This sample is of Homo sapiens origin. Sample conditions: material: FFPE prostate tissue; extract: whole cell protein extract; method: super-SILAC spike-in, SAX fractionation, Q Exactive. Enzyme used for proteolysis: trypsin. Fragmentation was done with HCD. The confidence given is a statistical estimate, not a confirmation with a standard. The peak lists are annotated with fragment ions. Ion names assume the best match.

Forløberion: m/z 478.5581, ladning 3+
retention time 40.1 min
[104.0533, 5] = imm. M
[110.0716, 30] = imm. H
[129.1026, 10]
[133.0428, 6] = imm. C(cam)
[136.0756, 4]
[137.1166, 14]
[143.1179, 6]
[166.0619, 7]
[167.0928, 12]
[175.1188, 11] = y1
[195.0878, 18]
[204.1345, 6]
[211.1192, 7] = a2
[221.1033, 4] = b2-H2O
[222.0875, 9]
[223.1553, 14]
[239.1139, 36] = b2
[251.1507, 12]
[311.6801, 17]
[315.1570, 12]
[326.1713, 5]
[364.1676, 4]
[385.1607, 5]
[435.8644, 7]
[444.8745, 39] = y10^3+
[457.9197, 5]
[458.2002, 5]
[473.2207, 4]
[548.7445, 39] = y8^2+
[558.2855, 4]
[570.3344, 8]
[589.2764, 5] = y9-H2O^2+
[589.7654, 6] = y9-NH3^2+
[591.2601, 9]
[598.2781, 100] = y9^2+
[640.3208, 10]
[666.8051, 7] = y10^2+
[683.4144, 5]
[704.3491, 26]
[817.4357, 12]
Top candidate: THVSRC[Carbamidomethyl]QVC[Carbamidomethyl]MR
Conf.: probable
Chemical formula: C55H96N22O17S3; Error: +2.7 ppm; Intensity explained: 54%; Bond coverage: 4 of 10; Source protein: Collagen alpha-1(IV) chain (COL4A1, P02462); Position in protein: 1657-1667; Taxon: Homo sapiens